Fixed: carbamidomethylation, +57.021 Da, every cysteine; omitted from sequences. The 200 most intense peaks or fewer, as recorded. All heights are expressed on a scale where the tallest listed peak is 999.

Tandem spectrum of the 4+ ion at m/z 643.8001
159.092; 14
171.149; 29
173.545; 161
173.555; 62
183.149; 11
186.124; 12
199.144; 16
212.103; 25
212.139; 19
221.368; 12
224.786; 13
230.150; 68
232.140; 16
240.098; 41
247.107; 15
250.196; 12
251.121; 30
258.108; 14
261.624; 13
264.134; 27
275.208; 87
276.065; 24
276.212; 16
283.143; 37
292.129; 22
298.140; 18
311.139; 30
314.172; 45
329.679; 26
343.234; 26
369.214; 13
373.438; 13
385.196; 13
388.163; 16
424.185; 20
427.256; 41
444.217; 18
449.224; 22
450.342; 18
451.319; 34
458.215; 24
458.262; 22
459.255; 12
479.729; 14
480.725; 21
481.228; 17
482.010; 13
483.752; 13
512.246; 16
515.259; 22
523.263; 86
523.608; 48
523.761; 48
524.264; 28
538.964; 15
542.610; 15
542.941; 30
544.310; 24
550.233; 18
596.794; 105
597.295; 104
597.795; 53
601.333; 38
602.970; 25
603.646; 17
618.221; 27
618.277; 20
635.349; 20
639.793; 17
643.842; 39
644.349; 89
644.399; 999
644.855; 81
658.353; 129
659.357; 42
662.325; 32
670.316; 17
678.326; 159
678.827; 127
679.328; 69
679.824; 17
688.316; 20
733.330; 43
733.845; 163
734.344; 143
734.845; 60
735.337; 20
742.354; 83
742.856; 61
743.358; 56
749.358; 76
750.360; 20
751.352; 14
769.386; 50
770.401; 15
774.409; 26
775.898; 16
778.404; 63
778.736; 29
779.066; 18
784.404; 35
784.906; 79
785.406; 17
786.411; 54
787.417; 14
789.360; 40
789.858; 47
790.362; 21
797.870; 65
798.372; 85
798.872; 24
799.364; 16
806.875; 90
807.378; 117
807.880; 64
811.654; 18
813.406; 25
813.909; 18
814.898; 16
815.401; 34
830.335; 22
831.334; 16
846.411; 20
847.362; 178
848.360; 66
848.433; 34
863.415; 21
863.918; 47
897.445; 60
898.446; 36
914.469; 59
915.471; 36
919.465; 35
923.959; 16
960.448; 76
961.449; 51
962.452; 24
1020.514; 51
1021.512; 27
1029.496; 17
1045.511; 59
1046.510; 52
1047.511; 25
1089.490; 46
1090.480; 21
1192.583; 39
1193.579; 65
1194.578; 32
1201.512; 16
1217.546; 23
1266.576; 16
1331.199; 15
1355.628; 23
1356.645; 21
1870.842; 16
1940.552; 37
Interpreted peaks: 275.208 = y2, 544.310 = y5, 601.333 = y6, 658.353 = y7, 329.679 = y7++, 786.411 = y8, 914.469 = y9, 1045.511 = y10, 523.263 = y10++, 1192.583 = y11, 596.794 = y11++, 678.326 = y12++, 742.354 = y13++, 806.875 = y14++, 863.415 = y15++, 230.150 = b2, 343.234 = b3, 458.262 = b4, 847.362 = b7, 424.185 = b7++, 960.448 = b8, 480.725 = b8++, 1089.490 = b9, 1217.546 = b10, 769.386 = y8-NH3, 385.196 = y8-NH3++, 897.445 = y9-NH3, 449.224 = y9-NH3++, 733.845 = y13-NH3++, 797.870 = y14-H2O++, 212.139 = b2-H2O, 830.335 = b7-NH3, 212.103 = int. GGP, 240.098 = int. EQ-H2O, 258.108 = int. EQ, 264.134 = int. QY-CO, 276.065 = int. DC, 283.143 = int. YF-CO, 292.129 = int. QY, 311.139 = int. YF, 388.163 = int. MQQ, 276.212 = y2 iso1, 481.228 = b8++ iso1, 523.761 = y10++ iso1, 524.264 = y10++ iso2, 597.295 = y11++ iso1, 597.795 = y11++ iso2, 659.357 = y7 iso1, 678.827 = y12++ iso1, 679.328 = y12++ iso2, 734.344 = y13-NH3++ iso1, 734.845 = y13-NH3++ iso2, 742.856 = y13++ iso1, 743.358 = y13++ iso2, 787.417 = y8 iso1, 798.372 = y14-H2O++ iso1, 798.872 = y14-H2O++ iso2, 807.378 = y14++ iso1, 807.880 = y14++ iso2, 831.334 = b7-NH3 iso1, 848.360 = b7 iso1, 898.446 = y9-NH3 iso1, 915.471 = y9 iso1, 961.449 = b8 iso1, 962.452 = b8 iso2, 1046.510 = y10 iso1, 1047.511 = y10 iso2
Best candidate: TKIDCDNLEQYFMQQGGGPDKK (0.99)
Modified residues: only the fixed ones; Formula: C109H170N30O38S2; Theoretical neutral mass: 2571.1734 Da; Explained intensity: 51%; Bonds covered: 15 of 21; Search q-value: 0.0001; Protein match: ATP-dependent RNA helicase DDX1 (Ddx1, Q91VR5); Organism: Mus musculus

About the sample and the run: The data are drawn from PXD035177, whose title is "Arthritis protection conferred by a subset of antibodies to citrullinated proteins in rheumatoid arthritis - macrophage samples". Source species: Mus musculus. Conditions of this sample: material: macrophage protein extract; treatment: LPS stimulation overnight; dose: 500 ng/ml LPS; extract: immunoprecipitation with biotinylated monoclonal antibody. The digestion used trypsin. Instrument used: Orbitrap Fusion Lumos. Fragmentation used: HCD.